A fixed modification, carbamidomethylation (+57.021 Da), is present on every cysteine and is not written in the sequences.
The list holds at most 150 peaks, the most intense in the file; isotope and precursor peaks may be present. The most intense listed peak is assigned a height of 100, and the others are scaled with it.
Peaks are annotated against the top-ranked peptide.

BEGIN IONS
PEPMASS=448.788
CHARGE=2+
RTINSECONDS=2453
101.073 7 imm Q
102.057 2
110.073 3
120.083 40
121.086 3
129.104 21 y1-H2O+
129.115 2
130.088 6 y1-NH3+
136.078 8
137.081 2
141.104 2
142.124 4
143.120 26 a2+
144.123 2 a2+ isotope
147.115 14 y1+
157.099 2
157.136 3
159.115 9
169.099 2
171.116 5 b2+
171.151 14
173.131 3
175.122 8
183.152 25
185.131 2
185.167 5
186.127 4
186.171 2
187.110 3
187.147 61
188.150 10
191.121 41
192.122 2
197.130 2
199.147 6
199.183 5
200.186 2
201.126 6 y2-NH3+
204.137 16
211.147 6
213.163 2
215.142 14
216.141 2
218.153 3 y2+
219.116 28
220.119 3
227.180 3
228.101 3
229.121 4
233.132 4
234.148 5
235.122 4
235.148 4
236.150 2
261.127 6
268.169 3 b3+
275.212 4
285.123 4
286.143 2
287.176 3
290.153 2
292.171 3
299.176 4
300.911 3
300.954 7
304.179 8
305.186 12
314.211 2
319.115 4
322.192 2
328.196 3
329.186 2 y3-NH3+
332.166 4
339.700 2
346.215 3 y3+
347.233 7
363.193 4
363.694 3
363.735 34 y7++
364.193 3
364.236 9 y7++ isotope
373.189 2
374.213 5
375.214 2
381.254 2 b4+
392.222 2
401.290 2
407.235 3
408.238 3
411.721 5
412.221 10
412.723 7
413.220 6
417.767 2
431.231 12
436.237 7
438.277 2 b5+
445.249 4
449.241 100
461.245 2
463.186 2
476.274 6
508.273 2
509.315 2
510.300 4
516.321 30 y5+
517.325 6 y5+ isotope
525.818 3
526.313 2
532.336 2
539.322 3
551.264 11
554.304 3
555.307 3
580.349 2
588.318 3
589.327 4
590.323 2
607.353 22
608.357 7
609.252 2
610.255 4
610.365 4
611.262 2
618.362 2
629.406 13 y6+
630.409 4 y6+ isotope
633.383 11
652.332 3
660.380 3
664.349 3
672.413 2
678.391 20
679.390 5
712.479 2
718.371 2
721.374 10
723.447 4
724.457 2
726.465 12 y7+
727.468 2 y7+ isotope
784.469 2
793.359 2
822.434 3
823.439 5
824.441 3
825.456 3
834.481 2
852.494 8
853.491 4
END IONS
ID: GIPIGIQAK
Est. probability: 0.99
Modified residues: none; Monoisotopic mass: 895.5491 Da; Matched intensity: 20%; Bonds covered: 7 of 8; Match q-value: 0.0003
Further peaks fit a co-eluting peptide: AFAPYLSK (2+, m/z 448.75): b2+ = 219.12, y2+ = 234.15, b3+ = 290.15, y3+ = 347.23, y4+ = 510.30, y5+ = 607.35, y6+ = 678.39

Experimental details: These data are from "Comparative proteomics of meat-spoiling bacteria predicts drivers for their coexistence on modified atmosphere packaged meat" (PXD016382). Sample conditions: material: bacterial cells; medium: meat simulation medium; time: exponential growth phase. Cleaved with trypsin. Acquired on Q Exactive HF-X with HCD.